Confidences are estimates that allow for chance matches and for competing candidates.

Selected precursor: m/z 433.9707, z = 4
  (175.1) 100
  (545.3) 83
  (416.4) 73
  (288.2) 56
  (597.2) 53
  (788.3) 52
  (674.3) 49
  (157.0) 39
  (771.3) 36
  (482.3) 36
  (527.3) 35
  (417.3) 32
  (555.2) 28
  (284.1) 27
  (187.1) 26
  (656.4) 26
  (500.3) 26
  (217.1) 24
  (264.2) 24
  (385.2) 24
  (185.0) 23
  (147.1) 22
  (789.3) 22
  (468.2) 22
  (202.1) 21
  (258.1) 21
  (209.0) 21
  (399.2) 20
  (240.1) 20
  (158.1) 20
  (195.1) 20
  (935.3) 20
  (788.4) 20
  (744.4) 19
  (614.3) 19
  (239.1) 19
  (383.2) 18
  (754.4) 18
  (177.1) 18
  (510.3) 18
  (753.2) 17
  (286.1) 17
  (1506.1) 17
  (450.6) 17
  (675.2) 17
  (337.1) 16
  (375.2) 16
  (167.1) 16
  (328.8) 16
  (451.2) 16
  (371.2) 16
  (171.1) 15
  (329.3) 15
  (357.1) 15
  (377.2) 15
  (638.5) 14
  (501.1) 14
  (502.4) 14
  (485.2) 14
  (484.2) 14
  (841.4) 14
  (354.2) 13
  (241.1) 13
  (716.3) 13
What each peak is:
175.1,y1
288.2,y2
416.4,y3
545.3,y4
674.3,y5
788.3,y6
468.2,y7++
202.1,b2
157.0,y1-H2O
527.3,y4-H2O
656.4,y5-H2O
185.0,b2-NH3
555.2,b5-NH3
399.2,y3-NH3 or b4-NH3
675.2,y5 isotope
Call: SNDVREPFNEEKLR
Estimated confidence: 99%
Modified residues: none | Elemental formula: C73H117N23O26 | Calculated mass: 1731.8540 Da | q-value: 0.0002 | Protein's organism: Escherichia coli | Precursor neutral mass: 1731.854 Da | Order not fixed by the main ion series: S1-N2, D3-P7

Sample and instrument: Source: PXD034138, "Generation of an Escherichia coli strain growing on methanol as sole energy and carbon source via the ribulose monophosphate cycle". Biological source: Escherichia coli. Recorded for this sample: material: cells. The digesting enzyme was trypsin. Acquired on Orbitrap Fusion Lumos. Expect fragment mass errors of up to 0.5 m/z.